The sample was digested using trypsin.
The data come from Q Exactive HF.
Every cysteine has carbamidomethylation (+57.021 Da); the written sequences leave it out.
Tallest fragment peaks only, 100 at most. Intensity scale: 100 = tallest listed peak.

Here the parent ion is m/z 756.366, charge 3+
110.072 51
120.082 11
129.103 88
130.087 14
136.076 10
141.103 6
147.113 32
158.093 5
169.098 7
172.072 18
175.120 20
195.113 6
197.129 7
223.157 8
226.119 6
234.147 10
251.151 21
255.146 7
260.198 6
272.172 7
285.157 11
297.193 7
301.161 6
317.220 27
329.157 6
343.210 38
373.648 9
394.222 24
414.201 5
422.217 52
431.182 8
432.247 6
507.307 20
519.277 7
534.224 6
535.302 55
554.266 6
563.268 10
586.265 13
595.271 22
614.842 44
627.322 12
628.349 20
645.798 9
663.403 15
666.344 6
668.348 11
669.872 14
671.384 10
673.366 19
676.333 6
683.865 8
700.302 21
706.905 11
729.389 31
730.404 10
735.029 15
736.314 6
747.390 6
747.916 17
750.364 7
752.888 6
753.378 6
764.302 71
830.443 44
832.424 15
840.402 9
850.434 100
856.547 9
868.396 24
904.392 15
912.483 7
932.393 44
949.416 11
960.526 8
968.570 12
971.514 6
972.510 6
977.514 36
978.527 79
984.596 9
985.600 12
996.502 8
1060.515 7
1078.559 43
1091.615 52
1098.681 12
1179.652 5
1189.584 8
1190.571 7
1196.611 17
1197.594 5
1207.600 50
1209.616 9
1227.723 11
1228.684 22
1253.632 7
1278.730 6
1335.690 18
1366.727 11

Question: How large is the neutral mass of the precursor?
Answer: 2266.076 Da, from (m/z − 1.00728) × 3.

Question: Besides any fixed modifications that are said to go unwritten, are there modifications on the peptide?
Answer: The answer is yes: oxidation on M4.

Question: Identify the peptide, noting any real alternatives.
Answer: RGDM(ox)SSNPAKETFTTGLDAPR
Assignment confidence: very strong, 99%
Next best: n/a

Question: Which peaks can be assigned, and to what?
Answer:
175.120	y1
272.172	y2
343.210	y3
628.349	y6
729.389	y7
830.443	y8
977.514	y9
1078.559	y10
1207.600	y11
1335.690	y12
668.348	y12++
329.157	b3
764.302	b7
431.182	b8++
932.393	b9
595.271	b11++
645.798	b12++
158.093	y1-NH3
255.146	y2-NH3
1189.584	y11-H2O
1190.571	y11-NH3
700.302	b7-CH4SO
373.648	b7-H2O++
868.396	b9-CH4SO
586.265	b11-H2O++
301.161	a3
904.392	a9
735.029	precursor-CH4SO+++
750.364	precursor-H2O+++
297.193	internal PAK
120.082	imm F

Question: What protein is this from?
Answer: Tenascin (TNC, P24821), residues 877 to 897.

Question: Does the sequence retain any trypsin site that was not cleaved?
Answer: Missed sites: 2, after R1 and K10.

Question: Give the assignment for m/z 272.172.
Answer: The peak at m/z 272.172 comes from y2, that is, the last 2 residues (PR), charge 1+.

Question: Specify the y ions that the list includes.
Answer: y1, y2, y3, y6, y7, y8, y9, y10, y11 and y12.